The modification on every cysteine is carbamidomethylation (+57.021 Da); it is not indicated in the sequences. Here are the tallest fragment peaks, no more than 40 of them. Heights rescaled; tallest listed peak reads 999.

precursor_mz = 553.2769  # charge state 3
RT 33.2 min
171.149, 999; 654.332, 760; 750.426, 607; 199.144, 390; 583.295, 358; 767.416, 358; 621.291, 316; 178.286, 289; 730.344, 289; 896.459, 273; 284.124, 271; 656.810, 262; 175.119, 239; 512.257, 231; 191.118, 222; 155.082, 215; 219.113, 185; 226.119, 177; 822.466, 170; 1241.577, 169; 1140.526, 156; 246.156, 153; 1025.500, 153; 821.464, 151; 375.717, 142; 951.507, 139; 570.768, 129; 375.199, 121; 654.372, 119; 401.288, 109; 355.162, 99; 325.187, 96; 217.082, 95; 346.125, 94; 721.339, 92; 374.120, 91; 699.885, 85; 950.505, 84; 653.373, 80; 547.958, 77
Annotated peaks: 175.119 y1, 246.156 y2, 375.199 y3, 512.257 y4, 583.295 y5, 654.332 y6, 767.416 y7, 896.459 y8, 1025.500 y9, 1140.526 y10, 570.768 y10^2+, 1241.577 y11, 621.291 y11^2+, 656.810 y12^2+, 730.344 y13^2+, 199.144 b2, 721.339 y13-18^2+, 171.149 a2, 191.118 int FA-28, 217.082 int TD, 219.113 int FA, 346.125 int TDE, 374.120 int DEE
Best hit: VVFATDEEIAAHEAR - tentative, 50%; VVFATDEELAAHEAR - tentative, 50%
Precursor neutral mass: 1656.809 Da

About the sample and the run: The sample was sourced from Escherichia coli. The sample: run type: fraction series; strain: K12; material: affinity pull-down eluate from cell lysate; genotype: SPA-tagged yacL; treatment: anti-FLAG pull-down, bait YacL; extract: sulfo-SDA crosslinked tryptic peptides, peptide size exclusion fraction; fraction: SEC fraction 09. Protein cleavage by trypsin. Source instrument: Orbitrap Fusion Lumos.